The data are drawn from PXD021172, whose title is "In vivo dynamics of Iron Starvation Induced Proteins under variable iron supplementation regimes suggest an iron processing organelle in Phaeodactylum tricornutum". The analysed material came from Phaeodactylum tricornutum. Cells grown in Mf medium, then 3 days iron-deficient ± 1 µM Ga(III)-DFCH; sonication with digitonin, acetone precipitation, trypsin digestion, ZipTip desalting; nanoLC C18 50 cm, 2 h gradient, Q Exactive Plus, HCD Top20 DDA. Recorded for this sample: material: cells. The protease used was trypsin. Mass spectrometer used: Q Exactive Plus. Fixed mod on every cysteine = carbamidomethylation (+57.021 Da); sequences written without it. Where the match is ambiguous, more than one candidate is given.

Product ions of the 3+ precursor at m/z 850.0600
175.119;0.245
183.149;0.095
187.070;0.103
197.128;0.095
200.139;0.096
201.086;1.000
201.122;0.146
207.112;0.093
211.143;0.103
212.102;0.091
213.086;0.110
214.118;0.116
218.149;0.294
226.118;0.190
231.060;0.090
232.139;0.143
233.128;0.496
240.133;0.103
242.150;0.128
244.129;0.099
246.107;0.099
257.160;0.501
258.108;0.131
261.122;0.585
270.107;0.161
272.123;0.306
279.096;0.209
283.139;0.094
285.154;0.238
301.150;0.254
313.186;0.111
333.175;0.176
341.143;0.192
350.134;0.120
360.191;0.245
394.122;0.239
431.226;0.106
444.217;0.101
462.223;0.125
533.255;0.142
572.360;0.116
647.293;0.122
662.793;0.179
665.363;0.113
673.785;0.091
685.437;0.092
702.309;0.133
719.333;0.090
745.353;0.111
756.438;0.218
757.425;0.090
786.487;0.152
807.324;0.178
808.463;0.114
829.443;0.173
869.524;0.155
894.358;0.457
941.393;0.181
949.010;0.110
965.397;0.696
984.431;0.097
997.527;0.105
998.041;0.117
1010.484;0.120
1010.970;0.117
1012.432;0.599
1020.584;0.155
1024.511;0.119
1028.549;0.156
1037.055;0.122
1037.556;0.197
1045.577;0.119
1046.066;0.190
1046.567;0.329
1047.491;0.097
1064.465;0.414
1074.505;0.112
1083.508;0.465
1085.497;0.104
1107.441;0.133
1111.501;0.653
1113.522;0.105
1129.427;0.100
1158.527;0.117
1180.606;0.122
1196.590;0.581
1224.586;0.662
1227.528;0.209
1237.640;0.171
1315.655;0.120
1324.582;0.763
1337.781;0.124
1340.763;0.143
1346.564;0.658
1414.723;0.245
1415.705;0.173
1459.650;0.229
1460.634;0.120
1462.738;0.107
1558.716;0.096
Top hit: not identified
Precursor neutral mass: 2547.158 Da